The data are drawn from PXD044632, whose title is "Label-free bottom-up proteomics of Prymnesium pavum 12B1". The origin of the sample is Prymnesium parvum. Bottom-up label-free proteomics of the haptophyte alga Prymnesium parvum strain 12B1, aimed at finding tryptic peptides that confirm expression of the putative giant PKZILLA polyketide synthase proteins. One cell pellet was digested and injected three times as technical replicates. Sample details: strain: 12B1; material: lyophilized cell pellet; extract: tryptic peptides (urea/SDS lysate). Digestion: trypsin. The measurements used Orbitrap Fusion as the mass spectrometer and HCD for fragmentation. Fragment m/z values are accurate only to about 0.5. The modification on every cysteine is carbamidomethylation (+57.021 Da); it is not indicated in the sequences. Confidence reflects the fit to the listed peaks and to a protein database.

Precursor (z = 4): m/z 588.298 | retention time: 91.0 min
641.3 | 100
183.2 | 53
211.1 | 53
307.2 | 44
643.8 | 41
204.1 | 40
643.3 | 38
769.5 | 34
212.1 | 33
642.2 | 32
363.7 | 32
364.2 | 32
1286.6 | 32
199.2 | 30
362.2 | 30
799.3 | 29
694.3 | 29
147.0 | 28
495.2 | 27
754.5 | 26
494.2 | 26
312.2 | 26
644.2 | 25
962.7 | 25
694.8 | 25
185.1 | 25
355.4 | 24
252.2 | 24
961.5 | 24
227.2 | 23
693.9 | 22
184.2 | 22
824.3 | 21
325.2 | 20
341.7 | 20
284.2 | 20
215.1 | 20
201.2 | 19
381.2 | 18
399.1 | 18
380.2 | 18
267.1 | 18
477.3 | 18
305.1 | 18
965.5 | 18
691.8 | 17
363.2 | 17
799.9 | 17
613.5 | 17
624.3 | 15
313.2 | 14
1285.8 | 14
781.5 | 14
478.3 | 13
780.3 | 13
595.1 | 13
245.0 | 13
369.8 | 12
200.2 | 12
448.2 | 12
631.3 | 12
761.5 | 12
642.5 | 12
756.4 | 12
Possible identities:
#1 LEHNFLPLTPNLHEAFDGTGK (prob. 0.99)
Modifications: none; Molecular formula: C107H160N28O32; Theoretical neutral mass: 2349.1753 Da; Matched intensity: 35%; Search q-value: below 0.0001; Residues whose order the peaks leave open: L1-H3, P7-L8, N11-L12, E14-A15
Assigned peaks:
641.3 | 100 = b5
183.2 | 53 = ?
211.1 | 53 = ?
307.2 | 44 = ?
643.8 | 41 = y12(2+)
204.1 | 40 = y2
643.3 | 38 = ?
769.5 | 34 = ?
212.1 | 33 = ?
642.2 | 32 = b5+i
363.7 | 32 = ?
364.2 | 32 = ?
1286.6 | 32 = ?
199.2 | 30 = ?
362.2 | 30 = y4
799.3 | 29 = y15(2+)
694.3 | 29 = y13(2+)
147.0 | 28 = y1
495.2 | 27 = ?
754.5 | 26 = b6
494.2 | 26 = b4
312.2 | 26 = ?
644.2 | 25 = ?
962.7 | 25 = ?
694.8 | 25 = ?
185.1 | 25 = ?
355.4 | 24 = ?
252.2 | 24 = ?
961.5 | 24 = y9
227.2 | 23 = ?
693.9 | 22 = ?
184.2 | 22 = ?
824.3 | 21 = y8
325.2 | 20 = ?
341.7 | 20 = ?
284.2 | 20 = ?
215.1 | 20 = a2
201.2 | 19 = ?
381.2 | 18 = ?
399.1 | 18 = ?
380.2 | 18 = b3
267.1 | 18 = ?
477.3 | 18 = y5
305.1 | 18 = y3
965.5 | 18 = ?
691.8 | 17 = ?
363.2 | 17 = ?
799.9 | 17 = ?
613.5 | 17 = ?
624.3 | 15 = y6
313.2 | 14 = ?
1285.8 | 14 = y12
781.5 | 14 = ?
478.3 | 13 = ?
780.3 | 13 = ?
595.1 | 13 = y11(2+)
245.0 | 13 = ?
369.8 | 12 = ?
200.2 | 12 = ?
448.2 | 12 = ?
631.3 | 12 = ?
761.5 | 12 = ?
642.5 | 12 = ?
756.4 | 12 = ?